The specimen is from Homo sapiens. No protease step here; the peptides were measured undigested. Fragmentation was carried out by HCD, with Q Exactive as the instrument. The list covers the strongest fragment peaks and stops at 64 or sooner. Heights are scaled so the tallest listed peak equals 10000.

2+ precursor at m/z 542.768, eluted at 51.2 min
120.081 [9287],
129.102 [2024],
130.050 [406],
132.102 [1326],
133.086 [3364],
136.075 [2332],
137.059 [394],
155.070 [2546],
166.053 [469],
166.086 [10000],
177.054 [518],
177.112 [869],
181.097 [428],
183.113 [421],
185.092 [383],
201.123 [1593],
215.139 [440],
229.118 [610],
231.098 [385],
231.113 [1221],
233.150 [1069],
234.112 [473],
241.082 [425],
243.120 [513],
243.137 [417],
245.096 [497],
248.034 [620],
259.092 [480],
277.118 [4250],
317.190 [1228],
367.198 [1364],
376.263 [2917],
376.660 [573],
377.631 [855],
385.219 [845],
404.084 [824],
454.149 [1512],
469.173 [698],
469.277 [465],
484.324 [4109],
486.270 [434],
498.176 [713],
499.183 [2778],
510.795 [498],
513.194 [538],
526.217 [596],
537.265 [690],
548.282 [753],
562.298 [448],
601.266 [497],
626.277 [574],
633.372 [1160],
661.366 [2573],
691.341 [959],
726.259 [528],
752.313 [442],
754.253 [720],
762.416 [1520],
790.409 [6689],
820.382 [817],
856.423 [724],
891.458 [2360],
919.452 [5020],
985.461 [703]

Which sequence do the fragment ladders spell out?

The precursor ion at m/z 542.768 carries charge 2+, so its neutral mass is 1083.521 Da.

y series read C-terminus first; origin at water plus a proton (19.018):
y1 166.086: +147.068 = F
y? 856.423: +690.337 = a gap (residues unknown)
y? 985.461: +129.038 = E
Delta mass, final y ion to intact peptide (MH+): 99.07 = V

The b series goes from the N-terminus, and its starting value is a proton (1.007):
b2 229.118: +228.111 = a gap (could be D + L/I, or E + V, or M + P, in either order)
b3 385.219: +156.101 = R
b4 548.282: +163.063 = Y
b5 661.366: +113.084 = L/I
b6 790.409: +129.043 = E
b7 919.452: +129.043 = E
Whole peptide (MH+, less water) minus the last b ion: 147.07 = F

Answer: the peptide is VERYLEEF, with calculated mass 1083.524 Da. The ladders do not distinguish L from I.

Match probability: 0.99
Matched peaks: immonium F at 120.081 | immonium Y at 136.075 | y1 at 166.086 | a2 at 201.123 | b2 at 229.118 | int EE-CO at 231.098 | int EE-H2O at 241.082 | int EE at 259.092 | y2-H2O at 277.118 | b3 at 385.219 | b4 at 548.282 | int ERYL at 562.298 | a5 at 633.372 | b5 at 661.366 | a6 at 762.416 | b6 at 790.409 | y6 at 856.423 | a7 at 891.458 | b7 at 919.452 | y7 at 985.461